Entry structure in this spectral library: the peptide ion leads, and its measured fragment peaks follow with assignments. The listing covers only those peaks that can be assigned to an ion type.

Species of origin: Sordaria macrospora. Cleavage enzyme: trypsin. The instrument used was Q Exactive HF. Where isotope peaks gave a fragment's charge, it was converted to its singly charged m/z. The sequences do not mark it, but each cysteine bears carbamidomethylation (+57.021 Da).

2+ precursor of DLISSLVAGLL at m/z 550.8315
86.097;100 (imm(L/I))
132.102;37 (y1)
143.118;13 (int. VA-CO)
171.113;10 (int. VA)
201.124;54 (a2)
228.134;3 (int. VAG)
229.119;31 (b2)
242.151;8 (int. AGL)
245.186;11 (y2)
270.146;9 (int. ISS-H2O)
282.184;2 (int. SLV-H2O)
288.155;6 (int. ISS)
300.194;3 (int. SLV)
341.220;3 (int. LVAG)
342.203;11 (b3)
355.236;2 (y4-H2O)
373.246;3 (y4)
387.225;5 (int. SSLV)
411.225;5 (b4-H2O)
429.236;3 (b4)
498.257;7 (b5-H2O)
611.341;9 (b6-H2O)
629.355;4 (b6)
728.421;4 (b7)
Estimated confidence: very high

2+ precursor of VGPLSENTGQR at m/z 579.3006
84.045;9 (imm(E-H2O))
86.097;53 (imm(L/I))
101.072;12 (imm(Q))
102.056;9 (imm(E))
129.103;87 (a2)
175.119;46 (y1)
254.150;17 (b3)
268.165;13 (int. GPL)
298.175;7 (int. PLS)
461.242;11 (y4)
575.290;22 (y5)
704.334;23 (y6)
791.366;100 (y7)
904.448;27 (y8)
983.491;16 (b10)
1001.505;54 (y9)
1040.503;12 (y10-H2O)
1058.519;7 (y10)
Estimated confidence: very high